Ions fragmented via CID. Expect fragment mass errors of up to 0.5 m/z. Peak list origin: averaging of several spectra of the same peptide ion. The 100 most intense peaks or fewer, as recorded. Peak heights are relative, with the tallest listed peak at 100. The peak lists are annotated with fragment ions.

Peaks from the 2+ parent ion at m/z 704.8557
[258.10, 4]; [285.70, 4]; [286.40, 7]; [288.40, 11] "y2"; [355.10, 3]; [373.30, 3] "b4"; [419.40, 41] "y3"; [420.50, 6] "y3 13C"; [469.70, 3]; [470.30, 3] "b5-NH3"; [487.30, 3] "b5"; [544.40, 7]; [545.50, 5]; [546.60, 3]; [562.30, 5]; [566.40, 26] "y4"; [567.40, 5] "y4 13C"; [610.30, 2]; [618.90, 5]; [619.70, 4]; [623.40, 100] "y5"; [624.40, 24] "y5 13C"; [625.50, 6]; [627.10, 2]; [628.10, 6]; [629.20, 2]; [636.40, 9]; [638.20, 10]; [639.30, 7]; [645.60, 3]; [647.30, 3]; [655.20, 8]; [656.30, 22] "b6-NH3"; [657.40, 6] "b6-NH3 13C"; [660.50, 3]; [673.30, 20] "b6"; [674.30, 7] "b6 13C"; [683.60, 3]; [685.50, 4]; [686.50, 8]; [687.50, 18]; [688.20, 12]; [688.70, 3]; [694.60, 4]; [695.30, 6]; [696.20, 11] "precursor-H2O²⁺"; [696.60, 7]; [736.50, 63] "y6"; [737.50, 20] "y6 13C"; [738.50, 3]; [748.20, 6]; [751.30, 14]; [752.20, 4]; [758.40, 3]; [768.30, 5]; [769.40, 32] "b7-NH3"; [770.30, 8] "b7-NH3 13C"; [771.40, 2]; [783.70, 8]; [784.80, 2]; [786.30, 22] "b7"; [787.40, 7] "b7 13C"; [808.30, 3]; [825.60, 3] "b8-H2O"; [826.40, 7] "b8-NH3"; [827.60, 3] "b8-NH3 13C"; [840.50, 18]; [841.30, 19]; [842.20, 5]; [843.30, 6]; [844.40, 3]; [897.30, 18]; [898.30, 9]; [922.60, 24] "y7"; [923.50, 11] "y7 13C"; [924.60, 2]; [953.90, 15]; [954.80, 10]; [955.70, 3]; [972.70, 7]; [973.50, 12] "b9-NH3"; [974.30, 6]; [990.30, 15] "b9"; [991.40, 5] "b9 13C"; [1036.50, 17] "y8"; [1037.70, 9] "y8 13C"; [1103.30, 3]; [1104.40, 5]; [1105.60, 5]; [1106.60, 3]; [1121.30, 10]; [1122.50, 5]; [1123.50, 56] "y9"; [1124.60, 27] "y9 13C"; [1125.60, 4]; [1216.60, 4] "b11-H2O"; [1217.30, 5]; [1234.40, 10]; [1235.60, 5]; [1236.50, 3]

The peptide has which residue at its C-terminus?
Arginine (R)

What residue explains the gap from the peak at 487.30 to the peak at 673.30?
Gap 186.00: tryptophan (W), residue mass 186.08.

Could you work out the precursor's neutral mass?
Computed: 1407.697 Da. Method: (m/z − 1.00728) × 2.

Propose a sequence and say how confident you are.
DGISNWLGFMLR (99%)

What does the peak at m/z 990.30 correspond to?
You are looking at b9 at m/z 990.30, which corresponds to the first 9 residues (DGISNWLGF), charge 1+.

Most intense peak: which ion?
m/z 623.40 is y5: the last 5 residues (GFMLR), charge 1+.